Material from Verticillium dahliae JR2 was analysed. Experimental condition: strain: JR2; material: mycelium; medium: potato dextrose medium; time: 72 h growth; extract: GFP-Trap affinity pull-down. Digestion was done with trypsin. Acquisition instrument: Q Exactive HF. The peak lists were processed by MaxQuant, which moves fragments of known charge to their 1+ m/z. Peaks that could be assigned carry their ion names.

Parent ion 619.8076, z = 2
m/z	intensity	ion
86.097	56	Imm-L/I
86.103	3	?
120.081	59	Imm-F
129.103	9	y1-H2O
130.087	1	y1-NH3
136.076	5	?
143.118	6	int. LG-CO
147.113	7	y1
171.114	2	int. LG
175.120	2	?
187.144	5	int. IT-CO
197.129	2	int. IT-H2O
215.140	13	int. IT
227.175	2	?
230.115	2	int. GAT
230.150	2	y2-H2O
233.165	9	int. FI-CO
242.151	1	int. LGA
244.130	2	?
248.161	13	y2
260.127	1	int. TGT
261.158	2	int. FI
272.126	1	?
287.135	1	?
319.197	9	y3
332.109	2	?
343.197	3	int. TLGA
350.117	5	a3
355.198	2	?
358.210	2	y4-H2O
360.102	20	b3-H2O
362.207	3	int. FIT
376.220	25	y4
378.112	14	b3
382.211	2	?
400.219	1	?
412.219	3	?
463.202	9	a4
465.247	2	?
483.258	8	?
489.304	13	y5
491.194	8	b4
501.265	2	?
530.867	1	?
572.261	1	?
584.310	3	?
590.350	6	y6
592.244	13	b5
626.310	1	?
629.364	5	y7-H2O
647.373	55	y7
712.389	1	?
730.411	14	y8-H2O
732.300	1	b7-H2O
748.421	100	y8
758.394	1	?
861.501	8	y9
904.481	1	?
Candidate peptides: {"C[Pyro-carbamidomethyl]SFITGTLGATK": "more likely than not"}
Measured neutral mass: 1237.601 Da